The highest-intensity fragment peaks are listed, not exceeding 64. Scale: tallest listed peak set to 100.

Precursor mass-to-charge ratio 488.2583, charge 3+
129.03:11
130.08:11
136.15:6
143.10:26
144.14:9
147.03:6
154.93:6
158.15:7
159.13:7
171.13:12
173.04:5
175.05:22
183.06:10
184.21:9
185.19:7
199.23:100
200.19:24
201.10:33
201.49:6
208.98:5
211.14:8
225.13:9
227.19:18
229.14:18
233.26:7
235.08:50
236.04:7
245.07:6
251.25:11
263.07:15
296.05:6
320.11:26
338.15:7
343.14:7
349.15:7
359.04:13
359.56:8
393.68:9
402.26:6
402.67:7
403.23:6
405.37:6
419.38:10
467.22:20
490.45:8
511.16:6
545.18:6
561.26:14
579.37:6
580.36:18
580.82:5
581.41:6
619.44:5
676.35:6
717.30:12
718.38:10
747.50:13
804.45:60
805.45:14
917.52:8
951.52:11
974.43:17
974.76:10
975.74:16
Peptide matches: {"LIDFGLSHLYER": "very strong, 99%"}
Mods: none; Molecular formula: C68H103N17O19; Error: -5.8 ppm; Matched intensity: 37%; Protein match: non-specific serine/threonine protein kinase (AB1Y20_019401, A0AB34JUI1); Position in protein: 167-178; Protein's organism: Prymnesium parvum; Neutral mass: 1461.753 Da
Matched peaks:
175.05 → y1
467.22 → y3
717.30 → y5
804.45 → y6
402.67 → y6(2+)
917.52 → y7
974.43 → y8
561.26 → y9(2+)
227.19 → b2
158.15 → y1-NH3
199.23 → a2
580.36 → y4 or b10(2+)
136.15 → Imm-Y
805.45 → y6 13C

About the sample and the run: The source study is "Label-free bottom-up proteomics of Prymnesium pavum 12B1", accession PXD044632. Source species: Prymnesium parvum. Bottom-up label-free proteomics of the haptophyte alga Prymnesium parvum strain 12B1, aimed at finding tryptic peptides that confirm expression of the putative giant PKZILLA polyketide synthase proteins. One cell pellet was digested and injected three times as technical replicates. Recorded for this sample: strain: 12B1; material: lyophilized cell pellet; extract: tryptic peptides (urea/SDS lysate). Enzyme: trypsin. Instrument: Orbitrap Fusion (fragmentation by HCD). Low-resolution MS/MS; allow 0.5 m/z on fragment masses.